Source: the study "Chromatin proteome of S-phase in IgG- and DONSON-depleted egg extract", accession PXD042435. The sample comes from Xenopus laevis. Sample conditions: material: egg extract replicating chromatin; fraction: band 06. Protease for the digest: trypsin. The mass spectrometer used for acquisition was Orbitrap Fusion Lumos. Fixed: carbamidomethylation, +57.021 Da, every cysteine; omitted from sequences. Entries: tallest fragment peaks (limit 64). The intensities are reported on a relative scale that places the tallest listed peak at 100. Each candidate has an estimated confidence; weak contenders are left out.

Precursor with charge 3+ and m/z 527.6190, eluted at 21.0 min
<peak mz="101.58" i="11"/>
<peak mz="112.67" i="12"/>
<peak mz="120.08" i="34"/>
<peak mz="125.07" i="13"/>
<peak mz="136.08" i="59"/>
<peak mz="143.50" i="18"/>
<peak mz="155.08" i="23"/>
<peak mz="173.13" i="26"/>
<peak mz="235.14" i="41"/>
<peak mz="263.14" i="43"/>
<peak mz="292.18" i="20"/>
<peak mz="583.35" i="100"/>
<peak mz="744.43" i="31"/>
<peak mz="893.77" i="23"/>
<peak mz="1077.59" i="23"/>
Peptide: VYLDGPPQQPLTPR
Match confidence: possible, 60%
Alternatives: none of these, possible, 40%
Peaks accounted for: 583.35: y5, 292.18: y5++, 263.14: b2, 235.14: a2, 155.08: int(GP), 136.08: imm(Y)